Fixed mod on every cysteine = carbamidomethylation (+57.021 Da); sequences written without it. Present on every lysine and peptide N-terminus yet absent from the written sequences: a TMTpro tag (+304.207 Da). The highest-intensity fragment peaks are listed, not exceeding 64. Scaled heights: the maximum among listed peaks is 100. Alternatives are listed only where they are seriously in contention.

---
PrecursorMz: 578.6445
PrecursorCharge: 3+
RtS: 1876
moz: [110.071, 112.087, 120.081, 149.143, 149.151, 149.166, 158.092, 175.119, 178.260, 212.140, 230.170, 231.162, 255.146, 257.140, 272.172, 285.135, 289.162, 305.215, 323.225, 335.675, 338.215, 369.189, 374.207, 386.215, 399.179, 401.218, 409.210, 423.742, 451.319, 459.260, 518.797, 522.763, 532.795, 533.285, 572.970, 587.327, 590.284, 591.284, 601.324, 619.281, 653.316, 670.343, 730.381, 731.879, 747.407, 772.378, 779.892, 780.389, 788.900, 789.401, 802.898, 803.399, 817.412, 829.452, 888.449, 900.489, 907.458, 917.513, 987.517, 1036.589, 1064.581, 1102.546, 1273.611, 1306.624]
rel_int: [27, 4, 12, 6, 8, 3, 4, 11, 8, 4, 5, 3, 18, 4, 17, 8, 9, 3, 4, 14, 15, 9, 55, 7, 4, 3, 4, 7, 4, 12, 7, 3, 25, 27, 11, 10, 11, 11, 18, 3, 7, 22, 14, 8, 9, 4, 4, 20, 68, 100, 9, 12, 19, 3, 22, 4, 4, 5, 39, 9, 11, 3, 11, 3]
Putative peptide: RGNDVAFHFNPR
Posterior probability: 0.99
Lower-ranked matches: none found
Modified residues: only the fixed ones; Formula: C71[13C]7H117N23[15N]2O20; Calculated mass: 1732.9082 Da; Error: +2.0 ppm; Cleavages seen: 10 of 11; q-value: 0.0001
Matched peaks:
| m/z | ion |
|---|---|
| 374.207 | b4++ |
| 987.517 | y8 |
| 110.071 | immonium H |
| 533.285 | y4 |
| 532.795 | b7++ |
| 888.449 | y7 |
| 670.343 | y5 |
| 817.412 | y6 |
| 601.324 | b8++ |
| 255.146 | y2-NH3 |
| 272.172 | y2 |
| 730.381 | b4-NH3 |
| 335.675 | y5++ |
| 120.081 | immonium F |
| 459.260 | b6++ |
| 572.970 | precursor-NH3+++ |
| 175.119 | y1 |
| 1064.581 | b7 |
| 1273.611 | y11 |
| 1036.589 | a7 |
| 747.407 | b4 |
| 369.189 | y3-NH3 |
| 285.135 | int(FH) |
| 731.879 | b10++ |
| 653.316 | y5-NH3 |
| 386.215 | y3 |
| 423.742 | b5++ |
| 917.513 | b6 |
| 399.179 | int(HFN) |
| 112.087 | immonium R-NH3 |
| 900.489 | b6-NH3 |
| 409.210 | y6++ |
| 257.140 | int(FH-CO) |
| 158.092 | y1-NH3 |
| 1102.546 | y9 |
| 305.215 | whole tag |
| 231.162 | b1++ |
| 829.452 | b5-NH3 |

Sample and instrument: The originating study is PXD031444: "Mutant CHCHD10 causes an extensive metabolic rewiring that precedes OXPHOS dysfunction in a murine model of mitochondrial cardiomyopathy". The sample comes from Mus musculus. Sample details: material: heart. The peptides result from digestion with trypsin. Data were collected with HCD fragmentation on Orbitrap Fusion Lumos.